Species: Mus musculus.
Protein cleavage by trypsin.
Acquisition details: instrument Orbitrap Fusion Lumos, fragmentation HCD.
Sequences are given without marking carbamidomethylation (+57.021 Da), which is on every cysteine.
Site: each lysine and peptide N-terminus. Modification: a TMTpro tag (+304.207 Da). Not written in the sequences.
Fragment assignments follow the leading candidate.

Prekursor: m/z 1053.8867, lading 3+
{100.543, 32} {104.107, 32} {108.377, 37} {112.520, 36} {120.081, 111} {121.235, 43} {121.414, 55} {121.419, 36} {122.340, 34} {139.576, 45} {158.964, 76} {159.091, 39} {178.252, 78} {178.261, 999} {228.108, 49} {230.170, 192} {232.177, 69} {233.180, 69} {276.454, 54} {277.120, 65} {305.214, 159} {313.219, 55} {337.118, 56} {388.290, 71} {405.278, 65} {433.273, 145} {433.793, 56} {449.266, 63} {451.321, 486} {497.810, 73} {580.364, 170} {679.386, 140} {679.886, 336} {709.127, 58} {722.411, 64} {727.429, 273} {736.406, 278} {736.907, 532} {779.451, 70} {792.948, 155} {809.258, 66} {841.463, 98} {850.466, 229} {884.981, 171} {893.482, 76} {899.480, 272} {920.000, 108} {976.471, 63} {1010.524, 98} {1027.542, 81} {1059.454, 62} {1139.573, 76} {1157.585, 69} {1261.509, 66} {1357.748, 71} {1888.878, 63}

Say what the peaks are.
451.321  y(1)
580.364  y(2)
727.429  y(3)
899.480  y(5)
1027.542  y(6)
433.273  b(1)
497.810  b(3)(2+)
679.386  b(6)(2+)
736.406  b(7)(2+)
792.948  b(8)(2+)
893.482  b(10)(2+)
841.463  b(9)-17(2+)
884.981  b(10)-17(2+)
920.000  b(11)-18(2+)
405.278  a(1)
277.120  int(EF)
120.081  imm. F
305.214  tag ion

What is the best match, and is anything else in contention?
QKEFTDNINSAFEQGDFEK [99%]